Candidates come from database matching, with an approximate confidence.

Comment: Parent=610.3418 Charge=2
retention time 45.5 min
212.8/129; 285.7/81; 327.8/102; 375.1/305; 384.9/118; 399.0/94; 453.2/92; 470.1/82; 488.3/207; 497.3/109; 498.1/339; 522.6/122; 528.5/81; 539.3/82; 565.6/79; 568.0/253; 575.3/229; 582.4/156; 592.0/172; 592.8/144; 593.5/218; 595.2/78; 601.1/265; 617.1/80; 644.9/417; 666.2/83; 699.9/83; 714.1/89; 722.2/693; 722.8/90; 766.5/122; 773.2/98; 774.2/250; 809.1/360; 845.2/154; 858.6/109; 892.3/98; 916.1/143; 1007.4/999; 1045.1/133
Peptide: VLDGLFSLAER
Estimated probability: 99%
Modifications: none | Molecular formula: C55H90N14O17 | Calculated monoisotopic mass: 1218.6608 Da | Mass error: +6.7 ppm | Explained intensity: 53% | Precursor neutral mass: 1218.669 Da | Residues the ladder does not order: V1-L2, S7-L8, E10-R11
Fragment assignments:
212.8,b2
327.8,b3
375.1,y3
384.9,b4
470.1,y4-H2O or a5
498.1,b5
601.1,precursor-H2O^2
617.1,a6
644.9,b6
714.1,b7-H2O
722.2,y6
845.2,b8
892.3,y8
916.1,b9
1007.4,y9

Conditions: Source organism: Akkermansia muciniphila ATCC BAA-835. Experimental condition: strain: Muc T (ATCC BAA-835); material: cells; genotype: wild type; medium: basal medium with 0.5% purified mucin; time: 15 h. The peptides result from digestion with trypsin. Tandem mass spectra were obtained on LTQ Orbitrap by means of CID fragmentation. MS2 resolution: low (0.5 m/z tolerance).